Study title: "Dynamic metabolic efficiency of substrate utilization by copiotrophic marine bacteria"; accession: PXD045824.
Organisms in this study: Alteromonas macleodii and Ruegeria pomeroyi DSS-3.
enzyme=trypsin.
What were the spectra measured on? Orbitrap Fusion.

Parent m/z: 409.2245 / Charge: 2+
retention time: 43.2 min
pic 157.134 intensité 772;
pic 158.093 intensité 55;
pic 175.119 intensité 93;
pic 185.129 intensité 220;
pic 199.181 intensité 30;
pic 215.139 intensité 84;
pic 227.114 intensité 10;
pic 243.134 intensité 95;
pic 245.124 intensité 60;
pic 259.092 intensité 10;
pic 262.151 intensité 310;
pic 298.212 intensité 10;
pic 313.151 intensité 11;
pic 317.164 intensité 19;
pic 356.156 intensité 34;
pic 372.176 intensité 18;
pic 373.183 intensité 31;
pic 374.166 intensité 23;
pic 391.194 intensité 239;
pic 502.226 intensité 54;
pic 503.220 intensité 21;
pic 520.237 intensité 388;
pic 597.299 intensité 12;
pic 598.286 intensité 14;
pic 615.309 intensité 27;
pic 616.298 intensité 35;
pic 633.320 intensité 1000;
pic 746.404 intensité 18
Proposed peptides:
- AILEESR | 99%
Mass error: +0.4 ppm; Matched intensity: 96%; Protein: 30S ribosomal protein S1 (rpsA, Q5LVA0); Protein's organism: Ruegeria pomeroyi; Precursor neutral mass: 816.434 Da; Order taken from the database: none
Annotated peaks:
175.119: y1
262.151: y2
391.194: y3
520.237: y4
633.320: y5
317.164: y5 2+
746.404: y6
185.129: b2
298.212: b3
158.093: y1-NH3
245.124: y2-NH3
373.183: y3-H2O
374.166: y3-NH3
502.226: y4-H2O
615.309: y5-H2O
616.298: y5-NH3
157.134: a2
215.139: LE-CO internal
243.134: LE internal
259.092: EE internal
372.176: LEE internal